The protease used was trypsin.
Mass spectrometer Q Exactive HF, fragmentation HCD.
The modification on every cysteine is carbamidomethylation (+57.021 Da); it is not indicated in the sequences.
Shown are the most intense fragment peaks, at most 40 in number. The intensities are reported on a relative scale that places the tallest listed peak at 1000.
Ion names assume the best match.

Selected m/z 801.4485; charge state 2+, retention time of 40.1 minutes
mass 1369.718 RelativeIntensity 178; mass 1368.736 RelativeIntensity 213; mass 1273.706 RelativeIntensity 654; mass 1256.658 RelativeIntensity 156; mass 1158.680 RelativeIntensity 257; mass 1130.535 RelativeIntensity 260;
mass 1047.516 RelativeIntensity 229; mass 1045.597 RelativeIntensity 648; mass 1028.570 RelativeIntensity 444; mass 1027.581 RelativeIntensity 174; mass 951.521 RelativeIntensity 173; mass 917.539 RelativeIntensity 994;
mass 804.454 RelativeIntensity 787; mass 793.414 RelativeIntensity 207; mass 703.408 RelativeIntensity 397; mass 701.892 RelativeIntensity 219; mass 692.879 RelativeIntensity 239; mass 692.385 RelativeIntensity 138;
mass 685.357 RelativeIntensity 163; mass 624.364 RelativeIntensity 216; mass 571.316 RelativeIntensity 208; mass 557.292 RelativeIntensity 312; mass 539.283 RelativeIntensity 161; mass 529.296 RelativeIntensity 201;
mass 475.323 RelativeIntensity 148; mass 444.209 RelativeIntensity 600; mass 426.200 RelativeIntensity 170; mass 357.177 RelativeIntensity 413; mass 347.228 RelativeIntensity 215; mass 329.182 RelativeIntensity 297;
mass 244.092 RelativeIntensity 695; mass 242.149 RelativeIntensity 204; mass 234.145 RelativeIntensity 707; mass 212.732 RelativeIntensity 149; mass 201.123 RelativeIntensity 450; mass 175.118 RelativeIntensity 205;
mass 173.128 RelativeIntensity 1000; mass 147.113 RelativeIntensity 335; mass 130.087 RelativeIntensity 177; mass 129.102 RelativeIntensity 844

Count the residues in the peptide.
It contains 14 residues.

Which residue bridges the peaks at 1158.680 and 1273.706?
The distance between the peaks is 115.026, which fits the residue mass of aspartate (D), 115.027.

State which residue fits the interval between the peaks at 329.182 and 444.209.
The gap comes to 115.027. The residue that fits is aspartate (D), residue mass 115.027.

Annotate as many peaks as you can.
y1 +K (147.113) | y2 +S (234.145) | y3 +I (347.228) | y4 +K (475.323) | y6 +NN (703.408) | y7 +T (804.454) | y8 +L (917.539) | y9 +Q (1045.597) | y10 +L (1158.680) | y11 +D (1273.706) | b2 +SL (201.123) | b3 +Q (329.182) | b4 +D (444.209) | b5 +L (557.292) | b6 +Q (685.357) | b12 (1368.736) | y1-H2O (129.102) | y1-NH3 (130.087) | y9-H2O (1027.581) | y9-NH3 (1028.570) | y12-H2O++ (692.385) | y12-NH3++ (692.879) | b4-H2O (426.200) | b5-H2O (539.283) | a2 (173.128) | a5 (529.296) | internal LQ (242.149) | internal QD (244.092) | internal LQD (357.177)

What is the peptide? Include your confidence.
SLQDLQLTNNKISK
Match probability: 0.99
Alternatives: none found

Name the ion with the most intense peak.
m/z 173.128 is identified as a2, representing the first 2 residues (SL), charge 1+, minus CO.

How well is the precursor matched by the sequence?
Using the theoretical m/z of 801.4465, one obtains an error of +2.5 ppm.

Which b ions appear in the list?
b2, b3, b4, b5, b6 and b12.